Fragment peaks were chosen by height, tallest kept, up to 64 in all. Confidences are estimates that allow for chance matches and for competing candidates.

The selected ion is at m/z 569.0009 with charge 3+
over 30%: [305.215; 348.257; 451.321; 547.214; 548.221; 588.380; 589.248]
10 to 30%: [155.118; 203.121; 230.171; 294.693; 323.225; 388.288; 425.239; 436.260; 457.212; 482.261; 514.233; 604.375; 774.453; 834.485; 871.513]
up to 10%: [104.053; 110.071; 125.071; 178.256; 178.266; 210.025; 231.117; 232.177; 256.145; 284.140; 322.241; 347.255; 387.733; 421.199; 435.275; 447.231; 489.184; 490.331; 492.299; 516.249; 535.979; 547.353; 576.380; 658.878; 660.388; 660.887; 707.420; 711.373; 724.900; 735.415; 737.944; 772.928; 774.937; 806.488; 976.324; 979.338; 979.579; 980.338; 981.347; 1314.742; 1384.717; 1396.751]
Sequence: VMGGGK(+304.21)PWHK(+304.21), probability 99%
Modifications: a TMTpro tag on K6 and a TMTpro tag on K10
Theoretical neutral mass: 1703.9791 Da
Precursor mass error: +1.1 ppm
Share of listed intensity explained: 37%
Source protein: Cysteine and glycine-rich protein 3 (Csrp3, P50462)
Location: 133-142
Measured neutral mass: 1703.981 Da
Order not shown by the fragments: G3-K6
Fragment ions: 104.053 -> imm. M, 110.071 -> imm. H, 203.121 -> a(2), 231.117 -> b(2), 294.693 -> y(2)++, 305.215 -> cleaved tag, 387.733 -> y(3)++, 421.199 -> PWH internal, 436.260 -> y(4)++, 451.321 -> y(1), 492.299 -> y(8)+++, 535.979 -> y(9)+++, 547.353 -> GGK(+304.21) internal, 588.380 -> y(2), 604.375 -> GGGK(+304.21) internal, 737.944 -> y(8)++, 774.453 -> y(3), 806.488 -> a(6), 834.485 -> b(6), 871.513 -> y(4)

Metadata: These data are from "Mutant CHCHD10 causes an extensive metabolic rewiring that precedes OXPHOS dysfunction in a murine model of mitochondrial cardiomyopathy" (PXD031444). Sampled organism(s): Mus musculus. Sample details: material: heart. Proteolytic enzyme: trypsin. Acquisition: HCD on Orbitrap Fusion Lumos.